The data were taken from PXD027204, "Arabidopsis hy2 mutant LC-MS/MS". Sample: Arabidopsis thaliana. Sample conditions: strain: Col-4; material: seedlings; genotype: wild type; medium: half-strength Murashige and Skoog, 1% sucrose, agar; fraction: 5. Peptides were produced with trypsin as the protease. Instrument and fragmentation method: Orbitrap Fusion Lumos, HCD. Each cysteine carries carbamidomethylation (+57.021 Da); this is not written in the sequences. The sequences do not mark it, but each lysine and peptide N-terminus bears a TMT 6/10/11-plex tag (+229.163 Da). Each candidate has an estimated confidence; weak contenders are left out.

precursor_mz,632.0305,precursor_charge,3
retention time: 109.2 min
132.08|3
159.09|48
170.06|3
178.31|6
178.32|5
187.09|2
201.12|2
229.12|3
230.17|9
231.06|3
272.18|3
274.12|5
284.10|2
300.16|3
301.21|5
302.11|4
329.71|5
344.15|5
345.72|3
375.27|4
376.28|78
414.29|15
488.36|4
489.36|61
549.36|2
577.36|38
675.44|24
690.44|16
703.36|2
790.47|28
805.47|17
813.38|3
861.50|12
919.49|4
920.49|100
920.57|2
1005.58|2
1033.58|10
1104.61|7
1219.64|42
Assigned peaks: 376.28: y(1); 489.36: y(2); 675.44: y(3); 790.47: y(4); 861.50: y(5); 301.21: b(1); 414.29: b(2); 577.36: b(3); 690.44: b(4); 805.47: b(5); 920.49: b(6); 1033.58: b(7); 1104.61: b(8); 1219.64: b(9); 329.71: y(3)-17^2; 549.36: a(3); 1005.58: a(7); 201.12: internal ID-28; 229.12: internal ID; 231.06: internal DD; 274.12: internal DW-28; 300.16: internal DLA; 302.11: internal DW; 344.15: internal IDD; 159.09: Imm-W; 230.17: intact tag
Candidates:
#1 AIYIDDLADWIK: 0.99
Calculated mass: 1893.0653 Da
Explained intensity: 92%
Neutral mass: 1893.070 Da